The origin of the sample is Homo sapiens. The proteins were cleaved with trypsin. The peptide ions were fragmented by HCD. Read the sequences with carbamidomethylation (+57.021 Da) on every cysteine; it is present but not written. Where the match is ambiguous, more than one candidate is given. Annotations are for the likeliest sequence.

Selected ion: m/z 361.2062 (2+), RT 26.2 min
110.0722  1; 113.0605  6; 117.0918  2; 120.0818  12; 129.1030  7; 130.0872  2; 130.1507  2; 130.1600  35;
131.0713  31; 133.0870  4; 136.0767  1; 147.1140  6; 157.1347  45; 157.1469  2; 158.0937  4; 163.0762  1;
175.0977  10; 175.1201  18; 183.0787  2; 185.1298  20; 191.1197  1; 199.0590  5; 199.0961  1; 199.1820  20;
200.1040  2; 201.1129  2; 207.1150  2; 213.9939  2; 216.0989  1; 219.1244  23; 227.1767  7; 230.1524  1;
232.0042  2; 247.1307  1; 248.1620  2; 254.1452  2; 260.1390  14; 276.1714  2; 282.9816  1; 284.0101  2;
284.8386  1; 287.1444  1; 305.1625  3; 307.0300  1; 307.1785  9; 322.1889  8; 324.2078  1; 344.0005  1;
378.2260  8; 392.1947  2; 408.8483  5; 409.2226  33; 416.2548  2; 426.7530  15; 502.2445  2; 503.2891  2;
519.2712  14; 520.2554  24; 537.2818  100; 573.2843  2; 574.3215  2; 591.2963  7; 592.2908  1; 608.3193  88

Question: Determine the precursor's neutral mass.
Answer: 720.398 Da = 2 × (m/z − 1.00728).

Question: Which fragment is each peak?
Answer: y4 (537.28); y5 (608.32); a2 (157.13); y3 (409.22); y4-NH3 (520.26); b2 (185.13); y1 (175.12); y4-H2O (519.27); y4-H2O++ (260.14); Imm-F (120.08); y2 (322.19); y5-NH3 (591.30); y1-NH3 (158.09); y2-NH3 (305.16); y3-NH3 (392.19); internal AQ (200.10); internal QS (216.10)

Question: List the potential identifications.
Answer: LAQSFR - 99%

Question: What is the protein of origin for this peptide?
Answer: Sterol regulatory element-binding protein 1 (SREBF1, P36956), residues 1024 to 1029.